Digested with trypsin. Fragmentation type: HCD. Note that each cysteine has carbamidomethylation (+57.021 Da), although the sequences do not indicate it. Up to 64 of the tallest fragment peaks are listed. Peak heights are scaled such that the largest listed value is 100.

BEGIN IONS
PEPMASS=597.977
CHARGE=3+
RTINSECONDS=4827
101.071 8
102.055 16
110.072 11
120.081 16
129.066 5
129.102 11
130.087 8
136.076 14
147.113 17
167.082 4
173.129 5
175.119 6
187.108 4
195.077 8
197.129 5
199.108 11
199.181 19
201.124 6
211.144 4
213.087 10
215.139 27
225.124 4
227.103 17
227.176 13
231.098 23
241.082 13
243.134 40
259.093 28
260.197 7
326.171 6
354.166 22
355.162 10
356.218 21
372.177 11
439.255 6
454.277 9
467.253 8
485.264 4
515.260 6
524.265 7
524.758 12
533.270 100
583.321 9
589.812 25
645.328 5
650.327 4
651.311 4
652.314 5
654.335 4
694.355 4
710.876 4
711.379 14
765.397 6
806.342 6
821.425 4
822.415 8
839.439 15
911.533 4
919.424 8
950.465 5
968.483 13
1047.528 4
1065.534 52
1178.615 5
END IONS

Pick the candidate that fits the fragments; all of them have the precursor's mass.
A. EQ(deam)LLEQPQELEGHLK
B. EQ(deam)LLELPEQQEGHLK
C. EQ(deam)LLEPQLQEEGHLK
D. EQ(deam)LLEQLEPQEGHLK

The answer is B, EQ(deam)LLELPEQQEGHLK.

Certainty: 99%
Peaks accounted for:
| m/z | ion |
|---|---|
| 147.113 | y1 |
| 260.197 | y2 |
| 454.277 | y4 |
| 583.321 | y5 |
| 711.379 | y6 |
| 839.439 | y7 |
| 968.483 | y8 |
| 1065.534 | y9 |
| 533.270 | y9(2+) |
| 1178.615 | y10 |
| 589.812 | y10(2+) |
| 654.335 | y11(2+) |
| 710.876 | y12(2+) |
| 259.093 | b2 |
| 372.177 | b3 |
| 485.264 | b4 |
| 129.102 | y1-H2O |
| 130.087 | y1-NH3 |
| 694.355 | y6-NH3 |
| 821.425 | y7-H2O |
| 822.415 | y7-NH3 |
| 950.465 | y8-H2O |
| 1047.528 | y9-H2O |
| 524.265 | y9-H2O(2+) |
| 524.758 | y9-NH3(2+) |
| 645.328 | y11-H2O(2+) |
| 241.082 | b2-H2O |
| 354.166 | b3-H2O |
| 467.253 | b4-H2O |
| 102.055 | a1 |
| 231.098 | a2 |
| 199.108 | int. PE-CO |
| 199.181 | int. LL-CO |
| 211.144 | int. LP |
| 215.139 | int. Q(deam)L-CO |
| 227.103 | int. PE |
| 227.176 | int. LL |
| 243.134 | int. Q(deam)L |
| 355.162 | int. PEQ |
| 356.218 | int. Q(deam)LL |
| 101.071 | imm. Q |
| 110.072 | imm. H |